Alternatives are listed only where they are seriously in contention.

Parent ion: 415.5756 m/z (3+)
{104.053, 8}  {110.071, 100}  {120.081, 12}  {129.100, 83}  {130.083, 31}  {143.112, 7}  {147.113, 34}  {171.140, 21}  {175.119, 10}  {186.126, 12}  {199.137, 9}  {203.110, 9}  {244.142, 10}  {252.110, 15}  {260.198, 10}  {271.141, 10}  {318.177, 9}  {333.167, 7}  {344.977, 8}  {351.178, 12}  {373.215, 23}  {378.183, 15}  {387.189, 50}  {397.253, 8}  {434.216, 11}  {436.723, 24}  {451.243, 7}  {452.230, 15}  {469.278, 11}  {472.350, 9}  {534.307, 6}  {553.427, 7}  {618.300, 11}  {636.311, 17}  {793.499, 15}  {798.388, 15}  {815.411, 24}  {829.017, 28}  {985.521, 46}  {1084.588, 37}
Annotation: imm(H) = 110.071, y(1) = 147.113, b(2) = 252.110, y(2) = 260.198, b(3)-H2O = 333.167, b(3) = 351.178, b(7)-H2O++ = 378.183, b(7)++ = 387.189, y(7)++ = 397.253, b(4)-H2O = 434.216, b(8)++ = 436.723, b(4) = 452.230, y(4) = 472.350, internal-PSHVL = 534.307, b(6)-H2O = 618.300, b(6) = 636.311, y(7) = 793.499, b(9) = 985.521
First choice: HNVTPSHVLLK
Probability correct: 0.99
Molecular formula: C56H93N17O15
Theoretical neutral mass: 1243.7037 Da
Error: +1.0 ppm
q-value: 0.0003

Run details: The protein sample was treated with trypsin for digestion.